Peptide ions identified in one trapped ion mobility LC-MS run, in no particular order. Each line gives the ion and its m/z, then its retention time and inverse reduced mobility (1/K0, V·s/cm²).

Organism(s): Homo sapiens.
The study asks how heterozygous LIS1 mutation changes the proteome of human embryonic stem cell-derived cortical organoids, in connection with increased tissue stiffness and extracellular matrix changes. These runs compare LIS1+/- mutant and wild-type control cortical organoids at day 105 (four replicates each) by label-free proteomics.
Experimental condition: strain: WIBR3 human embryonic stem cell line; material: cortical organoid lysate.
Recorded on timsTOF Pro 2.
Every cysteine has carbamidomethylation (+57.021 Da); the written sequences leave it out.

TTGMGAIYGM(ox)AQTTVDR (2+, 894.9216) RT 42.9 min; 1/K0 = 1.056
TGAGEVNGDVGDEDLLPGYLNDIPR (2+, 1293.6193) RT 73.6 min; 1/K0 = 1.257
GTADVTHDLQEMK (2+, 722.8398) RT 32.5 min; 1/K0 = 0.985
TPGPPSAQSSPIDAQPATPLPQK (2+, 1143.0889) RT 44.9 min; 1/K0 = 1.144
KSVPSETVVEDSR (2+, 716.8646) RT 14.6 min; 1/K0 = 0.950
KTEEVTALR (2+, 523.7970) RT 9.8 min; 1/K0 = 0.835
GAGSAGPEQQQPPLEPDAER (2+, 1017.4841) RT 30.0 min; 1/K0 = 1.088
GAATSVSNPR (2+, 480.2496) RT 4.4 min; 1/K0 = 0.780
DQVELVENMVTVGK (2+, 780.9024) RT 61.6 min; 1/K0 = 0.997
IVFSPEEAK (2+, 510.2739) RT 30.4 min; 1/K0 = 0.802
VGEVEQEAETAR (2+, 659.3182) RT 17.1 min; 1/K0 = 0.901
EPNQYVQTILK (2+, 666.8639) RT 46.5 min; 1/K0 = 0.937
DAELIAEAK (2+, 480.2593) RT 26.5 min; 1/K0 = 0.791
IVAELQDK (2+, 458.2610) RT 18.6 min; 1/K0 = 0.772
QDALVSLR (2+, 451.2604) RT 31.5 min; 1/K0 = 0.797
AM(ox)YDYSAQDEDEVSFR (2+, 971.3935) RT 43.3 min; 1/K0 = 1.075
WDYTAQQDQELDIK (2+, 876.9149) RT 48.8 min; 1/K0 = 1.040
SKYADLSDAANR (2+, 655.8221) RT 15.7 min; 1/K0 = 0.916
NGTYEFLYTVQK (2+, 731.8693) RT 51.5 min; 1/K0 = 0.968
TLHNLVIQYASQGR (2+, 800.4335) RT 43.0 min; 1/K0 = 1.007
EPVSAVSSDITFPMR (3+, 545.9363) RT 47.1 min; 1/K0 = 0.762
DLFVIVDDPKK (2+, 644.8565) RT 51.6 min; 1/K0 = 0.917
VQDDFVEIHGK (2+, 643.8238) RT 26.8 min; 1/K0 = 0.904
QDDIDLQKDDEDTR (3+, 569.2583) RT 19.8 min; 1/K0 = 0.844
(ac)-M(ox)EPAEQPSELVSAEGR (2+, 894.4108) RT 47.8 min; 1/K0 = 1.052
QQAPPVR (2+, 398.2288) RT 5.9 min; 1/K0 = 0.776
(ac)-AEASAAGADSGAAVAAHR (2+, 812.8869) RT 25.1 min; 1/K0 = 1.098
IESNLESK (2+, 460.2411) RT 8.5 min; 1/K0 = 0.780
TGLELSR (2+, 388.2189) RT 18.7 min; 1/K0 = 0.723
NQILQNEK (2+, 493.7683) RT 9.3 min; 1/K0 = 0.813
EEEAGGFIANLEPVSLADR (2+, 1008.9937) RT 70.5 min; 1/K0 = 1.116
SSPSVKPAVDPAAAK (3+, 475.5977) RT 17.8 min; 1/K0 = 0.772
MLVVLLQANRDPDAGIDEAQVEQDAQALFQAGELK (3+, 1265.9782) RT 95.5 min; 1/K0 = 1.110
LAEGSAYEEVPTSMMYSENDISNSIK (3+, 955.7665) RT 65.0 min; 1/K0 = 1.106
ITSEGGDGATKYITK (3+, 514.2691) RT 20.3 min; 1/K0 = 0.797
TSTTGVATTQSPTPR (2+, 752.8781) RT 15.1 min; 1/K0 = 0.965
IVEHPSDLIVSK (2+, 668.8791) RT 31.7 min; 1/K0 = 0.946
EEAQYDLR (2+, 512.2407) RT 17.1 min; 1/K0 = 0.819
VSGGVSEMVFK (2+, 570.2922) RT 40.3 min; 1/K0 = 0.841
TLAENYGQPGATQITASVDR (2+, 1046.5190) RT 45.3 min; 1/K0 = 1.142
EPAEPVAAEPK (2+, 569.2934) RT 16.5 min; 1/K0 = 0.865
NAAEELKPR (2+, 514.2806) RT 8.6 min; 1/K0 = 0.880
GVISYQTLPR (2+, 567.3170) RT 39.6 min; 1/K0 = 0.857
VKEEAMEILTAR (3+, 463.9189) RT 39.7 min; 1/K0 = 0.740
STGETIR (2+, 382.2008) RT 2.8 min; 1/K0 = 0.719
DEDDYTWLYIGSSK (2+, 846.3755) RT 66.3 min; 1/K0 = 1.023
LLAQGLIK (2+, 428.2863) RT 39.6 min; 1/K0 = 0.767
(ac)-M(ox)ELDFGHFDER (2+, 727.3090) RT 54.9 min; 1/K0 = 0.981
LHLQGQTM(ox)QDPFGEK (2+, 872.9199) RT 32.2 min; 1/K0 = 1.047
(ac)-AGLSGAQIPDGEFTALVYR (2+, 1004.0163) RT 85.2 min; 1/K0 = 1.151
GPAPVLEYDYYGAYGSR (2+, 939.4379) RT 56.4 min; 1/K0 = 1.071